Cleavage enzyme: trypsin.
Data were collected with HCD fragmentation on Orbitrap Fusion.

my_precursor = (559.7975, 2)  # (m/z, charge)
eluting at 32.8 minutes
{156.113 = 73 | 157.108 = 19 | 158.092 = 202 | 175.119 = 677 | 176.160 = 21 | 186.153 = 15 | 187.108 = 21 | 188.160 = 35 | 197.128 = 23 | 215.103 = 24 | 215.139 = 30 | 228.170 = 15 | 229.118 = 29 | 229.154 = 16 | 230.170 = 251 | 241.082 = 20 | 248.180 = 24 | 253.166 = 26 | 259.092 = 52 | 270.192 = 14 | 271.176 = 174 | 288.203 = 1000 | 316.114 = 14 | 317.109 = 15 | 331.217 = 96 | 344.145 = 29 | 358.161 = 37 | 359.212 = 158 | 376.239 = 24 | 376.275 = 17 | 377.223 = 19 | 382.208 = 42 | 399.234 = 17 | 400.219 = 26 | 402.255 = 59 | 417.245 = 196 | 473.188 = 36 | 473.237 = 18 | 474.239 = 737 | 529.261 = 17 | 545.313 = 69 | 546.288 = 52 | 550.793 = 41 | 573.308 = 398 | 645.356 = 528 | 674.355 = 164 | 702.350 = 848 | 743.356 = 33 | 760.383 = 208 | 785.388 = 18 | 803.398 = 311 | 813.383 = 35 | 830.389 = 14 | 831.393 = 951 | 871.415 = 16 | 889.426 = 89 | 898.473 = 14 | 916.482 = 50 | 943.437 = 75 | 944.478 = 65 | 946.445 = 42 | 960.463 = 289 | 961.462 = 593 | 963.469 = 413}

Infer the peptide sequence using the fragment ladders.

The precursor sits at m/z 559.7975 with charge 2+, so the neutral mass is 1117.580 Da.

With water plus a proton (19.018) as the starting point, the y ladder from the C-terminus reads:
y1 175.119: +156.101 = R
y2 288.203: +113.084 = L/I
y3 417.245: +129.042 = E
y4 546.288: +129.043 = E
y5 645.356: +99.068 = V
y6 760.383: +115.027 = D
The whole peptide (MH+) lies 358.20 above the last y ion, matching E with the terminal +229.16

b series, N-terminal end first, starting from the mass of a proton (1.007):
b1 359.212: +358.205 = E with the terminal +229.16
b2 474.239: +115.027 = D
b3 573.308: +99.069 = V
b4 702.350: +129.042 = E
b5 831.393: +129.043 = E
b6 944.478: +113.085 = L/I
Delta mass, final b ion to full peptide (MH+ minus water): 156.10 = R

With a calculated mass of 1117.582 Da, [+229.1629]-EDVEELR is the matched peptide. Note that the steps do not separate L from I.

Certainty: near certain
Fragment matches:
ion	m/z
y1	175.119
y2	288.203
y3	417.245
y4	546.288
y5	645.356
y6	760.383
b1	359.212
b2	474.239
b3	573.308
b4	702.350
b5	831.393
b6	944.478
y1-H2O	157.108
y1-NH3	158.092
y2-H2O	270.192
y2-NH3	271.176
y3-H2O	399.234
y3-NH3	400.219
y4-NH3	529.261
y6-NH3	743.356
b5-H2O	813.383
a1	331.217
a3	545.313
a4	674.355
a5	803.398
a6	916.482
precursor-H2O^2	550.793
internal DV-CO	187.108
internal DV	215.103
internal VE	229.118
internal EE-H2O	241.082
internal EE	259.092
internal DVE	344.145
internal VEE	358.161
internal DVEE	473.188
cleaved tag	230.170